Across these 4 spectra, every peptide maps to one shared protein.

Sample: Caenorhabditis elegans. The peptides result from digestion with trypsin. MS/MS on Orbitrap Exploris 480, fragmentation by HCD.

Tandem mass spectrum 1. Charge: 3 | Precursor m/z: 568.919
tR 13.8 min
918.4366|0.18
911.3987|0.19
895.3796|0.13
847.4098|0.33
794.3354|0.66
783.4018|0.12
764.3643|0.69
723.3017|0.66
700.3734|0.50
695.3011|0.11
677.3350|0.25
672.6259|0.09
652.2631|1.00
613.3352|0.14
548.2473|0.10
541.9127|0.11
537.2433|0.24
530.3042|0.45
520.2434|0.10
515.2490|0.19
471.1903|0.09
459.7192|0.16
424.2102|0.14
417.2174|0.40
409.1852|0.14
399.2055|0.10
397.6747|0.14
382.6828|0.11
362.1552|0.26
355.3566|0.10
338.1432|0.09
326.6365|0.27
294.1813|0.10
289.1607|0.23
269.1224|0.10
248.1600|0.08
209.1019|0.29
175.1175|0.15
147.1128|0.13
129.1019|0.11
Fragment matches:
mz,ion
652.2631,b6+
764.3643,y6+
723.3017,b7+
794.3354,b8+
700.3734,y6-CH4SO+
530.3042,y4+
417.2174,y3+
209.1019,b2+
326.6365,b6++
362.1552,b7++
677.3350,y5+
537.2433,b5+
289.1607,y2+
911.3987,y7+
918.4366,y8-CH4SO+
175.1175,y1+
613.3352,y5-CH4SO+
397.6747,b8++
409.1852,b4+
382.6828,y6++
695.3011,a7+
269.1224,b5++
399.2055,y3-H2O+
471.1903,b9++
338.1432,b3+
Candidates, best first: {"HAEAQDAAM[Oxidation]SM[Oxidation]LQNR": "99%"}

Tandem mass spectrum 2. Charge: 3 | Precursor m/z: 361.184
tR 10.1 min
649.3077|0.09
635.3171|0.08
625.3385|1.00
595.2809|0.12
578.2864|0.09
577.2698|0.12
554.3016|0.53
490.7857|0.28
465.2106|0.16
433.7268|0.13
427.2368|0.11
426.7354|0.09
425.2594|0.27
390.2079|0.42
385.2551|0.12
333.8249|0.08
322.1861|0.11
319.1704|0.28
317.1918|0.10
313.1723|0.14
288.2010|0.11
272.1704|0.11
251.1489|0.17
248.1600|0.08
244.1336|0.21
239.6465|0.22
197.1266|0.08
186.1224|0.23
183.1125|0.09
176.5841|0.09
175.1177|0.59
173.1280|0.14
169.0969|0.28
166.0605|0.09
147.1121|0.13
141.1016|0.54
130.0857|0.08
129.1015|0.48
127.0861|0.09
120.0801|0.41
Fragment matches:
mz,ion
175.1177,y1+
390.2079,y4+
319.1704,y3+
244.1336,y5++
251.1489,b2+
577.2698,b6-H2O+
595.2809,b6+
322.1861,b3+
Candidates, best first: {"IHAADSPAGSR": "99%"}

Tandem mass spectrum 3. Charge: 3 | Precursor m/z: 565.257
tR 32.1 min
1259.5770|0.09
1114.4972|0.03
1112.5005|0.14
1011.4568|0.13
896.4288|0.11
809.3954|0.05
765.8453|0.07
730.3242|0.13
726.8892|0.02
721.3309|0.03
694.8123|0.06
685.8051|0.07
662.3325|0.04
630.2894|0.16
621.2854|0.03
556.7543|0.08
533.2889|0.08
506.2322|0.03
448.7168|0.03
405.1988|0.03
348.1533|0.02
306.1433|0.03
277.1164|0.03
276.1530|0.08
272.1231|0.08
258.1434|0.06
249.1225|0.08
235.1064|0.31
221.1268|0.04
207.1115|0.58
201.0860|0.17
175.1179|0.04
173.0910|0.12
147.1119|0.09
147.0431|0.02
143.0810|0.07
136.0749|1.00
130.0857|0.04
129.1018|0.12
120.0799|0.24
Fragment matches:
mz,ion
136.0749,immonium Y
207.1115,a2+
235.1064,b2+
120.0799,immonium F
201.0860,int AE
630.2894,y10++
1112.5005,y9+
1011.4568,y8+
730.3242,y12++
129.1018,y1-H2O+
173.0910,int AE-CO
896.4288,y7+
1259.5770,y10+
147.1119,y1+
249.1225,int FT
556.7543,y9++
276.1530,y2+
533.2889,y4+
272.1231,int AAE
143.0810,int AA
765.8453,y13++
685.8051,y11-H2O++
694.8123,y11++
258.1434,y2-H2O+
809.3954,y6+
130.0857,y1-NH3+
662.3325,y5+
221.1268,int FT-CO
621.2854,y10-H2O++
506.2322,y8++
405.1988,y3+
306.1433,b3+
277.1164,int EF
448.7168,y7++
721.3309,y12-H2O++
348.1533,int AEF
Candidates, best first: {"YAAEFTDSFEKEEK": "99%"}

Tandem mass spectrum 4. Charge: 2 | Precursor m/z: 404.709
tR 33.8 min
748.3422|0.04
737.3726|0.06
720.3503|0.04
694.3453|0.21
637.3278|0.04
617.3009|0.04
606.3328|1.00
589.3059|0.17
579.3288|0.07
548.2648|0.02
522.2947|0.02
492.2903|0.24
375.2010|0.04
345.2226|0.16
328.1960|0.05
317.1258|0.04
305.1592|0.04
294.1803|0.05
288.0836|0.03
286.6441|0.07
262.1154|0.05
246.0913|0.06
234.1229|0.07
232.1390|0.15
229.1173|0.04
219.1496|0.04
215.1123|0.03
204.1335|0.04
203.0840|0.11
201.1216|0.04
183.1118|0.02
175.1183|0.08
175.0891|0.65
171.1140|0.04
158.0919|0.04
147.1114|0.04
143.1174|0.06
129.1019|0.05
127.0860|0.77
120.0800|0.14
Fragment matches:
mz,ion
606.3328,y5+
175.0891,a2+
492.2903,y4+
589.3059,y5-NH3+
345.2226,y3+
232.1390,y2+
120.0800,immonium F
203.0840,b2+
175.1183,y1+
234.1229,int NF-CO
737.3726,y6+
246.0913,int MN
262.1154,int NF
328.1960,y3-NH3+
317.1258,b3+
720.3503,y6-NH3+
375.2010,int NFL
158.0919,y1-NH3+
215.1123,y2-NH3+
Candidates, best first: {"AMNFLGR": "99%"}

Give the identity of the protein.
COP9 signalosome complex subunit 6 (csn-6, Q95PZ0).

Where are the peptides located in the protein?
HAEAQDAAMSMLQNR (205-219), YAAEFTDSFEKEEK (258-271), IHAADSPAGSR (356-366), AMNFLGR (374-380).

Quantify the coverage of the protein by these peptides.
Covered: 47 of 426 residues = 11%.